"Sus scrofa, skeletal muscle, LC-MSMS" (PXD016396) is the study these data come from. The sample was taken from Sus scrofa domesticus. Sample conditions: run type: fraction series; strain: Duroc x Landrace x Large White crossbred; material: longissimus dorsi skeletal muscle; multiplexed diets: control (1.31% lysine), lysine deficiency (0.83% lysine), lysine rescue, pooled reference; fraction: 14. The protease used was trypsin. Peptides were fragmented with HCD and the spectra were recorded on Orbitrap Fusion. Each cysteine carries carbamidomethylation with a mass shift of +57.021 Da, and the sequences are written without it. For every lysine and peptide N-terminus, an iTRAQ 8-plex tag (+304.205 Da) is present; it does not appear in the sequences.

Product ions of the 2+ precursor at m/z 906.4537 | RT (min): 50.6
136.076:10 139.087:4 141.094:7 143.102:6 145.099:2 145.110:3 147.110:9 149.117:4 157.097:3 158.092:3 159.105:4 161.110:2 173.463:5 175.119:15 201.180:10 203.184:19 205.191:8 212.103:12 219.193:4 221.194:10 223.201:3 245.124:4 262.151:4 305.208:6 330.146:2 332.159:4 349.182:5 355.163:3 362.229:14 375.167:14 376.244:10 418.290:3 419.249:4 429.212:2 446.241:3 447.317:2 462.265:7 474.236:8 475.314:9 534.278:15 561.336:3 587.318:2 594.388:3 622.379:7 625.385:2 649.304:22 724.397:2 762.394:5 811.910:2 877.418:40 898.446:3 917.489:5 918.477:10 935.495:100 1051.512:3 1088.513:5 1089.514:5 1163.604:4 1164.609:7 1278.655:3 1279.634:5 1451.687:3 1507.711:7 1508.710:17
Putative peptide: GGDDLDPNYVLSSR - 99%
Modified residues: only the fixed ones | Formula: C70[13C]7H122N21[15N]O28 | Calculated mass: 1810.9004 Da | Precursor mass error: -4.2 ppm | Bonds covered: 12 of 13 | Order not shown by the fragments: P7-N8
What each peak is: y8 935.495 | b6 877.418 | b4 649.304 | b3 534.278 | y1 175.119 | b1 362.229 | int. PNY 375.167 | int. PN 212.103 | y8-NH3 918.477 | immonium Y 136.076 | int. PNYV 474.236 | y4 462.265 | y3 349.182 | b8 iso1 1089.514 | b8 1088.513 | y8-H2O 917.489 | b5 762.394 | y10 1163.604 | y2 262.151 | y2-NH3 245.124 | b2 419.249 | y3-NH3 332.159 | y1-NH3 158.092 | y5 561.336 | y6 724.397 | int. PNYVL 587.318